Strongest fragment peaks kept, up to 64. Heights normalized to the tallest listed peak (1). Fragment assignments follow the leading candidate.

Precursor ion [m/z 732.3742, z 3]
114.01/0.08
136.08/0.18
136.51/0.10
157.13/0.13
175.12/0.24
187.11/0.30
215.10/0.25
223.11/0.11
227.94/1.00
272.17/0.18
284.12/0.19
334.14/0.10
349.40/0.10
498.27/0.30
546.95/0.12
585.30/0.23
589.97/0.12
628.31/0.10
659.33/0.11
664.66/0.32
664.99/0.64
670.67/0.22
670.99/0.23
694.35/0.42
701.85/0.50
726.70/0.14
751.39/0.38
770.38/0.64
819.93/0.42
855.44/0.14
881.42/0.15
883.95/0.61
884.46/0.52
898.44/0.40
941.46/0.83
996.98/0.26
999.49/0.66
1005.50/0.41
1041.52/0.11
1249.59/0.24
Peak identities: {"175.12": "y1", "701.85": "y12^2", "751.39": "y13^2", "819.93": "y14^2", "855.44": "y15^2", "883.95": "y16^2", "941.46": "y17^2", "1005.50": "y18^2", "670.67": "y18^3", "694.35": "y19^3", "996.98": "y18-NH3^2", "157.13": "a2"}
Candidates:
#1 LAQDGAHVVVSSRNQENVDR selected as M+1 [0.90]
Formula: C89H148N32O33
Calculated mass: 2193.0887 Da
Bonds covered: 9 of 19
Precursor neutral mass: 2194.101 Da (M+1 peak)
Order not shown by the fragments: V9-D19

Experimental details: Species in the dataset: Mus musculus and Heterocephalus glaber. Sample conditions: extract: in-gel tryptic digest. The digesting enzyme was trypsin. Instrument: Orbitrap Exploris 480; fragmentation: HCD.